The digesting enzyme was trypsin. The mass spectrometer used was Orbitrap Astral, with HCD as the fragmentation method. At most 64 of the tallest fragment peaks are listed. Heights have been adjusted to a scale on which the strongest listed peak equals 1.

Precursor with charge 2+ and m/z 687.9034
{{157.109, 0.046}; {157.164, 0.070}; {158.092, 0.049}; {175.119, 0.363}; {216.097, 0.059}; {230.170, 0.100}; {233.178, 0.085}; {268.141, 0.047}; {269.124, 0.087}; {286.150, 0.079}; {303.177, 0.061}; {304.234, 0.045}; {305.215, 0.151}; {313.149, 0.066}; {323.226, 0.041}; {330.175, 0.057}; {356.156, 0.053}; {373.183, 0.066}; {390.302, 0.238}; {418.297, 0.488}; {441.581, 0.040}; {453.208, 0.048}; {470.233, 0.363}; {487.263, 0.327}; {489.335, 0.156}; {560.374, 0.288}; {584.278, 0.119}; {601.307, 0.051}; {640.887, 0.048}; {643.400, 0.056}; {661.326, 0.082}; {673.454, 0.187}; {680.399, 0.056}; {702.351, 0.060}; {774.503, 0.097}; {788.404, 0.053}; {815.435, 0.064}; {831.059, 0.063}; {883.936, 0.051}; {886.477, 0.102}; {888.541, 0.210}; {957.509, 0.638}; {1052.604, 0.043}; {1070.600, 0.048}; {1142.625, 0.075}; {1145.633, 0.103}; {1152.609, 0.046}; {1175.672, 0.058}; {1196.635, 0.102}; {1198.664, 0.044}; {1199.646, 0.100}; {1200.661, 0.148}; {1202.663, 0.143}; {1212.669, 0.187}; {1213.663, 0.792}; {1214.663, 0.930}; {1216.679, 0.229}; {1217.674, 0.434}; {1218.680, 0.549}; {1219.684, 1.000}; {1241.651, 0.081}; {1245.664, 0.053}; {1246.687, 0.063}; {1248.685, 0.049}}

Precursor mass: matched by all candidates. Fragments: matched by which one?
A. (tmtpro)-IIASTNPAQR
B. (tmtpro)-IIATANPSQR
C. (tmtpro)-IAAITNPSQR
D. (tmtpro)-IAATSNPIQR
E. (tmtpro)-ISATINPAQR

(tmtpro)-IAAITNPSQR, choice C. Matched b and y fragment ions: 4 for A, 8 for B, 14 for C, 8 for D and 4 for E.

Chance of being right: 99%
Annotation:
mz,ion
175.12,y1 +R
303.18,y2 +Q
487.26,y4 +PS
601.31,y5 +N
702.35,y6 +T
815.44,y7 +I
886.48,y8 +A
957.51,y9 +A
418.30,b1 +(tmtpro)-I
489.34,b2 +A
560.37,b3 +A
673.45,b4 +I
774.50,b5 +T
888.54,b6 +N
157.11,y1-H2O
158.09,y1-NH3
286.15,y2-NH3
373.18,y3-NH3
470.23,y4-NH3
584.28,y5-NH3
390.30,a1
313.15,int(TNP)
305.22,cleaved tag